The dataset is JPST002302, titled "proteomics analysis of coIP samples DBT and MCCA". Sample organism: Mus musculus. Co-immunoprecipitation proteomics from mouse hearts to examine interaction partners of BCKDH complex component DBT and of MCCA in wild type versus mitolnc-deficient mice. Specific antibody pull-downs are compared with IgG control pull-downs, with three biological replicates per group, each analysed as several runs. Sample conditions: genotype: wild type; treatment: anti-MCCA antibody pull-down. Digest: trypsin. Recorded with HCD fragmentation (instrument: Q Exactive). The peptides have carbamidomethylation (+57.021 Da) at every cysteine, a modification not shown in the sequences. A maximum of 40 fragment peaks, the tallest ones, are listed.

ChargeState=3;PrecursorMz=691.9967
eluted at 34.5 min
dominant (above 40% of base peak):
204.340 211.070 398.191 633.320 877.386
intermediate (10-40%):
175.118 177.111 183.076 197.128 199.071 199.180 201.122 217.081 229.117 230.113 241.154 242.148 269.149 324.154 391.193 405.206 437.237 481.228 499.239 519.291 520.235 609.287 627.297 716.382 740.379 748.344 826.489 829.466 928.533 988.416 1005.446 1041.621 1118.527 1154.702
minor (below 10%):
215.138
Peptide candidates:
1. (+26.02)-ELETQISELQEDLESER: 90%
Calculated monoisotopic mass: 2072.9750 Da
Precursor mass error: -3.2 ppm
Cleavages seen: 13 of 16
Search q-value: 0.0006
Precursor neutral mass: 2072.968 Da
What each peak is:
175.118  y1
199.071  internal-SE-H2O
201.122  internal-IS
217.081  internal-SE
229.117  internal-DL
230.113  internal-TQ
241.154  a2
242.148  internal-QI
269.149  b2
391.193  y3
398.191  b3
481.228  b4-H2O
499.239  b4
520.235  y4
609.287  b5-H2O
627.297  b5
633.320  y5
740.379  b6
748.344  y6
877.386  y7
988.416  y8-NH3
1005.446  y8
1118.527  y9